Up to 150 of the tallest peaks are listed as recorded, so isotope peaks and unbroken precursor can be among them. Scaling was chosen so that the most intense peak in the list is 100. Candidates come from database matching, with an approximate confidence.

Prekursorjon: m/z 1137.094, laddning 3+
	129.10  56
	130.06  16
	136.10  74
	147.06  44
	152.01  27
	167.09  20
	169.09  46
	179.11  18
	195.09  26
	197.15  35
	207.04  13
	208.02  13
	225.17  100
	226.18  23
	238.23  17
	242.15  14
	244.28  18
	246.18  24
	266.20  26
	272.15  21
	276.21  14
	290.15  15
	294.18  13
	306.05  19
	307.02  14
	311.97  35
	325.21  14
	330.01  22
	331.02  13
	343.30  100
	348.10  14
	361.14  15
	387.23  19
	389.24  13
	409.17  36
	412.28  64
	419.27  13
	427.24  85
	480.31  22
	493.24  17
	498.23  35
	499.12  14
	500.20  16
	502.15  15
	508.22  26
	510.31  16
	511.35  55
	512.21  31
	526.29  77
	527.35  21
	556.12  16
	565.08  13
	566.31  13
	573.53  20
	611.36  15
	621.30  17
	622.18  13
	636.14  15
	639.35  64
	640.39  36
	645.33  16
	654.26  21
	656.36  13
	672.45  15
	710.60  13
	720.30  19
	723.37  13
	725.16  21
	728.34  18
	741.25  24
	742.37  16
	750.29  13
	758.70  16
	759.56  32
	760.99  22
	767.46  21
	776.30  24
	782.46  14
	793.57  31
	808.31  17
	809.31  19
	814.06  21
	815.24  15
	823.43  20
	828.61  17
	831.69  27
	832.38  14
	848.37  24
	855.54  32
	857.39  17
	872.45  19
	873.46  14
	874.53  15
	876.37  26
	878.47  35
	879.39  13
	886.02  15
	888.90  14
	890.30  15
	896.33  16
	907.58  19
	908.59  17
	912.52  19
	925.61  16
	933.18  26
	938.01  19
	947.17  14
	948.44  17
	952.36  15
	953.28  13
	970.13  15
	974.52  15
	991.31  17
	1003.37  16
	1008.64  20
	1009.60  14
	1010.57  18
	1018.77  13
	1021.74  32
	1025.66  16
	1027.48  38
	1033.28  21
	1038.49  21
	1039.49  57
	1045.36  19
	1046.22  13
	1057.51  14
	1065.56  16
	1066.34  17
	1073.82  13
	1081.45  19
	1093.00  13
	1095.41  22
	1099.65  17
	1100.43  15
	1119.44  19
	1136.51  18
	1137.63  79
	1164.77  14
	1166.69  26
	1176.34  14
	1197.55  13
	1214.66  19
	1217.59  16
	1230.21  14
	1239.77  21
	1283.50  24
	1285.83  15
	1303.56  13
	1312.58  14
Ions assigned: 129.10 is y1-H2O, 147.06 is y1, 197.15 is a2, 225.17 is b2, 246.18 is y2, 294.18 is b3-H2O, 343.30 is y3, 409.17 is b4-H2O, 412.28 is y4-H3PO4, 427.24 is b4, 493.24 is y4-NH3, 510.31 is y4, 511.35 is y5-H3PO4, 526.29 is b5, 527.35 is b5 isotope, 639.35 is b6, 767.46 is b7, 855.54 is y8-H3PO4, 878.47 is b8-H2O, 879.39 is b8-H2O isotope, 1197.55 is y10, 1303.56 is b11-H2O, 1312.58 is y11
Match: HSSDVLKEES[Phospho]EDDQNHS[Phospho]DEDNTEVS[Phospho]PVK
How sure: 98%
Calculated mass: 3408.2593 Da
Share of listed intensity explained: 27%
Species: Mus musculus
Observed mass: 3408.260 Da

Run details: The sample analysed here came from Mus musculus. The spectra were recorded on Orbitrap Fusion Lumos. Low-resolution MS/MS; allow 0.5 m/z on fragment masses.